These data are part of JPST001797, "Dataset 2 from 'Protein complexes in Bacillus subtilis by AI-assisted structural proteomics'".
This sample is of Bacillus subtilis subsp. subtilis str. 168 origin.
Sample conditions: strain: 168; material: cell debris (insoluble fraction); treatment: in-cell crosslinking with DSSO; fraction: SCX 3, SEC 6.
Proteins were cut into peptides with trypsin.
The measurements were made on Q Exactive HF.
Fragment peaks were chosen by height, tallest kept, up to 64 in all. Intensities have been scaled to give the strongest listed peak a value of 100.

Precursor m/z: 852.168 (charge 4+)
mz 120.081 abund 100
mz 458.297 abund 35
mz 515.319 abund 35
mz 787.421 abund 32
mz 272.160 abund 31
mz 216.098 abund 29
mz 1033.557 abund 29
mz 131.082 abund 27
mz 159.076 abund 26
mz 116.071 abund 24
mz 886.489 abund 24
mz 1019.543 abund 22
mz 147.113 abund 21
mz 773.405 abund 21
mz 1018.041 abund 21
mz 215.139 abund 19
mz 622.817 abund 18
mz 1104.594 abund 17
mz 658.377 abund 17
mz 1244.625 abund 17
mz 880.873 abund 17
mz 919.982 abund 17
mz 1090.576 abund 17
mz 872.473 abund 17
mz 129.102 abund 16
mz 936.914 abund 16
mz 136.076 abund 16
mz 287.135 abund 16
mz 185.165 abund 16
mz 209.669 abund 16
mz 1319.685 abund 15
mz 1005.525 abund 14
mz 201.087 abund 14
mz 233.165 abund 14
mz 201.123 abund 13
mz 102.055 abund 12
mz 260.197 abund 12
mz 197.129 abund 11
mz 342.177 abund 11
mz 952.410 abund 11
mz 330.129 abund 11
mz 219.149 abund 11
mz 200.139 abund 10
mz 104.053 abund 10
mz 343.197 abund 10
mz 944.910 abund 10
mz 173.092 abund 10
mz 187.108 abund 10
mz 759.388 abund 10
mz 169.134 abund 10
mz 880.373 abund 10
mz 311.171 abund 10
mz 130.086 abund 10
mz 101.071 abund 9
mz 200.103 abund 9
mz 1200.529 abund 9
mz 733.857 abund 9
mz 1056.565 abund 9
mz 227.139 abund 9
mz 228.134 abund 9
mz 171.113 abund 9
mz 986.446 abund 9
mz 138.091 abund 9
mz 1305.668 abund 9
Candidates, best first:
1) SAIANAEHNYEM(ox)DVNNLVISQAFVDEGPTLK (90%)
Modified residues: oxidation on M12 | Intensity explained: 40% | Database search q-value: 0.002 | Protein's organism: Bacillus subtilis | Precursor neutral mass: 3404.643 Da | Residues whose order the peaks leave open: S1-A2, N5-E11, M12-A22, F23-V24, D25-E26, P28-T29
Interpreted peaks: immonium Q 101.071, immonium E 102.055, immonium M 104.053, immonium F 120.081, y1-H2O 129.102, y1-NH3 130.086, a2 131.082, immonium Y 136.076, y1 147.113, b2 159.076, y2 260.197, b3 272.160, SQA internal 287.135, NNL internal 342.177, b4 343.197, y4 458.297, y5 515.319, y7 759.388, y9 1005.525, b11 1200.529